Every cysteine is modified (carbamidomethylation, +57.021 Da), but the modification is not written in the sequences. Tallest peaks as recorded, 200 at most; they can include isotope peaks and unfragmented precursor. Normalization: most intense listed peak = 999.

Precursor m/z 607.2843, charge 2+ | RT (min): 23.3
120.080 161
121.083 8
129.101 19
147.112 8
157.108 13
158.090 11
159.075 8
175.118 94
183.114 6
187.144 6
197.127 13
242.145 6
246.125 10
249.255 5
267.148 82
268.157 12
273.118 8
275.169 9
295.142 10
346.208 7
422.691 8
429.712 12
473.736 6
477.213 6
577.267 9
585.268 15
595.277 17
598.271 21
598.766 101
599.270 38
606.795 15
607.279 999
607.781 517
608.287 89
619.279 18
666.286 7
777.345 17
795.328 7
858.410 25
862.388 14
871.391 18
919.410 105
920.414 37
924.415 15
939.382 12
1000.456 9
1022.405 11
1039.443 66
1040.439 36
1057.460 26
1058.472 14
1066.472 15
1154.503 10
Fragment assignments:
120.080	Imm-F
121.083	Imm-F M+1
157.108	y1-H2O
158.090	y1-NH3
159.075	internal TG
175.118	y1
273.118	y2-NH3
477.213	y4-NH3
577.267	y5-H2O
595.277	y5
598.271	p-H2O++
598.766	p-NH3++
599.270	p-NH3++ M+1
607.279	p++
607.781	p++ M+1
608.287	p++ M+2
619.279	b5
777.345	b7
871.391	y7
924.415	b8
1022.405	b9-NH3
1039.443	b9
1040.439	b9 M+1
1057.460	y9
1058.472	y9 M+1
Possible peptides:
1. RGEFETGFDR (confidence 99%)
Formula: C52H76N16O18 | Calculated monoisotopic mass: 1212.5523 Da | Mass error: +1.4 ppm | Bond coverage: 6 of 9 | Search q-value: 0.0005 | Protein: Tr-type G domain-containing protein (erfa-3, O45622) | Residues: 222-231 | Precursor neutral mass: 1212.554 Da

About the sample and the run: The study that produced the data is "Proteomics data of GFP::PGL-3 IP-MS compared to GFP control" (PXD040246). This sample is of Caenorhabditis elegans origin. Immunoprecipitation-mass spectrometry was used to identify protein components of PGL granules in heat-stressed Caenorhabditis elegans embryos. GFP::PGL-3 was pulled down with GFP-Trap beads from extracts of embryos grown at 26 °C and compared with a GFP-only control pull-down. Peptides were generated by digestion with trypsin. Which instrument and fragmentation? Orbitrap Exploris 480 and HCD.